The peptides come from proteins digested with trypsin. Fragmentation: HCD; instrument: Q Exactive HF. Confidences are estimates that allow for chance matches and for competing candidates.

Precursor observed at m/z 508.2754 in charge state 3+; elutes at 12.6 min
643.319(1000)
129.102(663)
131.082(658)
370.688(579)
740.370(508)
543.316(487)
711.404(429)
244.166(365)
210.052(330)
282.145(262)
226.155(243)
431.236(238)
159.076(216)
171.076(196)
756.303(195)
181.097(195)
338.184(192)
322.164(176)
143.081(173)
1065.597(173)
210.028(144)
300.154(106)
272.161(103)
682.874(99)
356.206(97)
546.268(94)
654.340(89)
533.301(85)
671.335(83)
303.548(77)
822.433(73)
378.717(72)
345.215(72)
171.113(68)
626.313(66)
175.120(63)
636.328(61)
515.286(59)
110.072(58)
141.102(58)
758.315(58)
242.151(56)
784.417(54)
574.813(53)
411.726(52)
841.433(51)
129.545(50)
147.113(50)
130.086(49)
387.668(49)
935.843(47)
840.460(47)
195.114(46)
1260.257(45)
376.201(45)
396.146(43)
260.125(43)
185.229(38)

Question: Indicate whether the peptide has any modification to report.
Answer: None to report.

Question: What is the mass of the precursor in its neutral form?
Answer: 1521.804 Da, where the mass equals 3 times (m/z − 1.00728).

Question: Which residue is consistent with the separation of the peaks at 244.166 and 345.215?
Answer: The separation is 101.049, consistent with threonine (T) at residue mass 101.048.

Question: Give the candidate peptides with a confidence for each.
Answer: SAPTTPKEPAPTTPK, probability 0.99

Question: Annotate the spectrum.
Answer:
129.102: y1-H2O
130.086: y1-NH3
131.082: a2
147.113: y1
159.076: b2
226.155: y2-H2O
244.166: y2
272.161: y5++
282.145: internal-PTT-H2O
300.154: internal-PTT
345.215: y3
356.206: y7++
411.726: y8-H2O++
533.301: y10++
543.316: y5
574.813: y11-H2O++
682.874: y13++
711.404: y7
822.433: y8-H2O
1065.597: y10

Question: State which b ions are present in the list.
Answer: b2.